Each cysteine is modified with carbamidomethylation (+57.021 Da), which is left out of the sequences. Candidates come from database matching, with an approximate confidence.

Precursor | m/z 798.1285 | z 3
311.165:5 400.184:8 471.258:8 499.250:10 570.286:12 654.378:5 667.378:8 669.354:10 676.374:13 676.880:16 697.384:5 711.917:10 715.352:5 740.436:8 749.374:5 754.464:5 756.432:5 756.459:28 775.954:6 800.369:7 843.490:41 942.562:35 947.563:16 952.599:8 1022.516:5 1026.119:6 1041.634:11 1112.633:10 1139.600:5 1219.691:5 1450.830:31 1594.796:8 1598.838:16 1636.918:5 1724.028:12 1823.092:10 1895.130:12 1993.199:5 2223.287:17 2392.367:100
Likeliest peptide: AVGDGVAVKPTDKIVVSPAAGTIVK
Est. probability: 0.90
PTMs: none
Formula: C107H186N28O33
Precursor error: -4.2 ppm
Taxon: Escherichia coli
Residues the ladder does not order: A1-G5, K9-I14, P18-K25
Assigned peaks: 756.459: y(8), 843.490: y(9), 942.562: y(10), 1041.634: y(11), 1724.028: y(17), 1823.092: y(18), 947.563: y(19)²⁺, 1993.199: y(20), 400.184: b(5), 499.250: b(6), 570.286: b(7), 669.354: b(8), 676.374: b(14)²⁺, 1450.830: b(15), 1636.918: b(17), 667.378: b(14)-H2O²⁺, 471.258: a(6), 2392.367: precursor, 654.378: internal PTDKIV, 676.880: b(14)²⁺ M+1

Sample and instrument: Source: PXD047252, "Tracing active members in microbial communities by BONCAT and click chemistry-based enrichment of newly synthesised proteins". Organisms in this study: Saccharomyces cerevisiae and Escherichia coli str. K-12 substr. W3110. The proteins were cleaved with trypsin. For these measurements the instrument was Bruker Daltonics timsTOF series.